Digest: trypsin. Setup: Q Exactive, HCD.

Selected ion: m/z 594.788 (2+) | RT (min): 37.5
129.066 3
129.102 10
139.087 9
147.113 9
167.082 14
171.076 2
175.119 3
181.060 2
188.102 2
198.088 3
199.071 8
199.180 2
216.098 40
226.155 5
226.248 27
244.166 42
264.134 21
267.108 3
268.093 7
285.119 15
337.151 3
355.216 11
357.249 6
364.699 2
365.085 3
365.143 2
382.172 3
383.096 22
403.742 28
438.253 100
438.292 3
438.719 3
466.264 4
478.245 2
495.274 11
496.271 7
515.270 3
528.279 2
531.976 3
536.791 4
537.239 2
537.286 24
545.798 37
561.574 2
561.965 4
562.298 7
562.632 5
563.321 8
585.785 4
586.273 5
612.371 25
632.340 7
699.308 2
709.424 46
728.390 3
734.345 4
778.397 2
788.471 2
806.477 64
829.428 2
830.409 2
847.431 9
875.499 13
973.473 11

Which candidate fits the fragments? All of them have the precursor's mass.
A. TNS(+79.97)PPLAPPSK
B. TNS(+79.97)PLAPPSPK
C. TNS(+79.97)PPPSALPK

TNS(+79.97)PPPSALPK, listed as C. Tally of matched b and y ions: 9 for A, 9 for B and 11 for C.

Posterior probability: 99%
Ion assignments: {"y1-H2O": 129.102, "y1": 147.113, "a2": 188.102, "b2-H2O": 198.088, "b2-NH3": 199.071, "b2": 216.098, "y2-H2O": 226.155, "y2": 244.166, "b3-H3PO4": 285.119, "y7++": 355.216, "y3": 357.249, "b3-H2O": 365.085, "b4-H3PO4": 382.172, "b3": 383.096, "y8++": 403.742, "y9-H3PO4++": 438.253, "PPSAL internal": 466.264, "y10-H3PO4++": 495.274, "p-H3PO4++": 545.798, "PPPSAL internal": 563.321, "p-H2O++": 585.785, "p-NH3++": 586.273, "y6": 612.371, "y7": 709.424, "b8-H3PO4": 734.345, "y8-H2O": 788.471, "y8": 806.477, "b9-H3PO4": 847.431, "y9-H3PO4": 875.499, "y9": 973.473}